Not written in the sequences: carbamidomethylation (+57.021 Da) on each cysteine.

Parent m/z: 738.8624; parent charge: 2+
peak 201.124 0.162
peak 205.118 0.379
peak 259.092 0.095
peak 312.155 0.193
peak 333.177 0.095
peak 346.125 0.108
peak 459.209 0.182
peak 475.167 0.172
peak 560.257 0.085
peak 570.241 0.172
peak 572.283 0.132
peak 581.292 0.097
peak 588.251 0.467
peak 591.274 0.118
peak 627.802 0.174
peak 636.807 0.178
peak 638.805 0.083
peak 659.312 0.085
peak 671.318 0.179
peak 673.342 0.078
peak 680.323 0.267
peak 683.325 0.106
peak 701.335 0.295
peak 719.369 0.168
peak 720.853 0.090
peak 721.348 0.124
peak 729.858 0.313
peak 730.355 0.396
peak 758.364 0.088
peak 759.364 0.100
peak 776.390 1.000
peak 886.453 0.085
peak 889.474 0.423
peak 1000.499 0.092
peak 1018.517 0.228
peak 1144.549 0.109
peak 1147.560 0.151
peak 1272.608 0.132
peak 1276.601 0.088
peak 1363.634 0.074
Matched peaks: y2 +SV at 205.118, y3 +Q at 333.177, y6 +NGS at 591.274, y7 +K at 719.369, y8 +G at 776.390, y9 +L at 889.474, y10 +E at 1018.517, y11 +E at 1147.560, y12 +E at 1276.601, y12^2+ at 638.805, y13 +S at 1363.634, b2 +IS at 201.124, b4 +EE at 459.209, b5 +E at 588.251, b6 +L at 701.335, b7 +G at 758.364, b8 +K at 886.453, b9 +N at 1000.499, b11 +GS at 1144.549, b12 +Q at 1272.608, b12^2+ at 636.807, b13^2+ +S at 680.323, y8-17 at 759.364, b3-18 at 312.155, b5-18 at 570.241, b6-18 at 683.325, b12-18^2+ at 627.802, b13-18^2+ at 671.318, a5 at 560.257, a6 at 673.342, p-18^2+ at 729.858, p-17^2+ at 730.355, int(EE) at 259.092, int(SEE) at 346.125, int(SEEE) at 475.167
Rank 1: ISEEELGKNGSQSV
Conf.: 0.99
Mods: none
Theoretical neutral mass: 1475.7104 Da
Explained intensity: 93%
Cleavages seen: 12 of 13

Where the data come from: Recorded for this sample: run type: standard. Peptide fragmentation: HCD. Sample: chemically synthesised peptides.